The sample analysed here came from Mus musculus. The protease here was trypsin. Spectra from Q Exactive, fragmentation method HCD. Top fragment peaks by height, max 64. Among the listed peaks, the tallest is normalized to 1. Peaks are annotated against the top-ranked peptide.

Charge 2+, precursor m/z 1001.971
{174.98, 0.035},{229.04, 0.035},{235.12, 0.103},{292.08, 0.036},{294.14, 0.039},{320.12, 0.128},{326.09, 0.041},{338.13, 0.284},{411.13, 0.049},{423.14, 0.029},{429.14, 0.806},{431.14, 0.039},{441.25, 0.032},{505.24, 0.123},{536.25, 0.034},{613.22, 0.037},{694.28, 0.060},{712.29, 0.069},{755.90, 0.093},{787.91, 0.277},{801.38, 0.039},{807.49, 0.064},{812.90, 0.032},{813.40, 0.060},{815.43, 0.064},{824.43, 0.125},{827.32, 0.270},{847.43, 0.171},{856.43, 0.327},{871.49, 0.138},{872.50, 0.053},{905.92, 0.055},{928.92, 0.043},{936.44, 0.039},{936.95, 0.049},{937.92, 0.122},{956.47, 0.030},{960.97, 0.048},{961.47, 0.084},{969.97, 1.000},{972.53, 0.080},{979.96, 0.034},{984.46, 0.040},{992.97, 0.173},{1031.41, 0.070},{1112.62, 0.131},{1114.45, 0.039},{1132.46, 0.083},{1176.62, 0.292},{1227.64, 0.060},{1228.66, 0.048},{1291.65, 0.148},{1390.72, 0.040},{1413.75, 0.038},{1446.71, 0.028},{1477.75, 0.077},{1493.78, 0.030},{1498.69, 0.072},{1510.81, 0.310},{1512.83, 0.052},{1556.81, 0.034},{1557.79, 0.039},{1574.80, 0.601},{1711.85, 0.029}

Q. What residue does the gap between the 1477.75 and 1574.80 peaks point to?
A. The step is 97.05; proline (P) has residue mass 97.05 and matches it.

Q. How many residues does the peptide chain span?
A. A total of 17 residues.

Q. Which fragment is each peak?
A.
HP internal 235.12
b2 292.08
b3-H2O 411.13
b3 429.14
y4-CH4SO 441.25
y4 505.24
b5 613.22
b6-H2O 694.28
b6 712.29
y14-CH4SO++ 755.90
y14++ 787.91
y7-CH4SO 807.49
y15-CH4SO++ 824.43
b7 827.32
y15-H2O++ 847.43
y15++ 856.43
y7 871.49
b16++ 928.92
y16++ 936.44
y16++ isotope 936.95
parent-CH4SO++ 969.97
y8 972.53
parent-H2O++ 992.97
b9 1031.41
y10-CH4SO 1112.62
b10-H2O 1114.45
b10 1132.46
y10 1176.62
y11 1291.65
y12 1390.72
y13-CH4SO 1413.75
y13 1477.75
b13 1498.69
y14-CH4SO 1510.81
y14-H2O 1556.81
y14-NH3 1557.79
y14 1574.80
y15 1711.85

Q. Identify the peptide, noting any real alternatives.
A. MC[Carbamidomethyl]HPSVDGFTPRLPM[Oxidation]NK
Conf.: very strong, 99%

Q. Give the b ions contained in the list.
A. b2, b3, b5, b6, b7, b9, b10, b13 and b16.